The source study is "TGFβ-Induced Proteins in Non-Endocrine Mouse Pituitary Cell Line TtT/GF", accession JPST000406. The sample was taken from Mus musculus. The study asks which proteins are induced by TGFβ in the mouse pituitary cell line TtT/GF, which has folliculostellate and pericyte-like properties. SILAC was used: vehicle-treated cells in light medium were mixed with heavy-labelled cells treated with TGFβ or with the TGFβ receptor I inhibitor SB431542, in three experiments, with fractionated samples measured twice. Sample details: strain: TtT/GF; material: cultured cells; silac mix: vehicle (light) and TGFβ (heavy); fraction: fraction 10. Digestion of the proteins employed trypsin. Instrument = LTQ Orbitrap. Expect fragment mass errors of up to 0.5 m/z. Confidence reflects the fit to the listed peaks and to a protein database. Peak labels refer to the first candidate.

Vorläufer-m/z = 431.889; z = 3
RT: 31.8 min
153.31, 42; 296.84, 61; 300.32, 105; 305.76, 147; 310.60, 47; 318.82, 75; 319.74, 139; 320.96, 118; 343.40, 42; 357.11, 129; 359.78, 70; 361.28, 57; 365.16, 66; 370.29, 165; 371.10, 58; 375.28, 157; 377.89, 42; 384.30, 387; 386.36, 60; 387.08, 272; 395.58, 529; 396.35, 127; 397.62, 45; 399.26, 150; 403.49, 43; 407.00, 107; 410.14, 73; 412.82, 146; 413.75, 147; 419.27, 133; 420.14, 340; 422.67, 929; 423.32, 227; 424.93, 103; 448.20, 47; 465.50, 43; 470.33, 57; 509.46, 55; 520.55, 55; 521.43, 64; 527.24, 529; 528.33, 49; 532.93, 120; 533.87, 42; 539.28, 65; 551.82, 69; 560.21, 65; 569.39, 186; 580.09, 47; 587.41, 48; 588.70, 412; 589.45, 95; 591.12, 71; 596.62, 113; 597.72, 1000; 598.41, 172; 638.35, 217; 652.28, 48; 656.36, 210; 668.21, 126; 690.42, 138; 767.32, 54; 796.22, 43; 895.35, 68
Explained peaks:
153.31,y1
300.32,y2
399.26,y3
470.33,y4
527.24,y5
656.36,y6
465.50,y9++
569.39,y11++
597.72,y12++
365.16,b4
638.35,b7
767.32,b8
384.30,b8++
412.82,b9++
895.35,b10
448.20,b10++
375.28,b8-H2O++
319.74,b7++ or y6-H2O++
528.33,y5 iso1
Suggested sequence: VGAHGSEEGAVFK(+6) [0.99]
Chemical formula: C50[13C]6H86N16O19
Share of listed intensity explained: 38%
Backbone bonds with an ion: 9 of 12
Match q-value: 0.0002
Source protein: Cytoskeleton-associated protein 4 (Ckap4, Q8BMK4)
Residues: 362-374
Order not fixed by the main ion series: A3-H4, G5-E7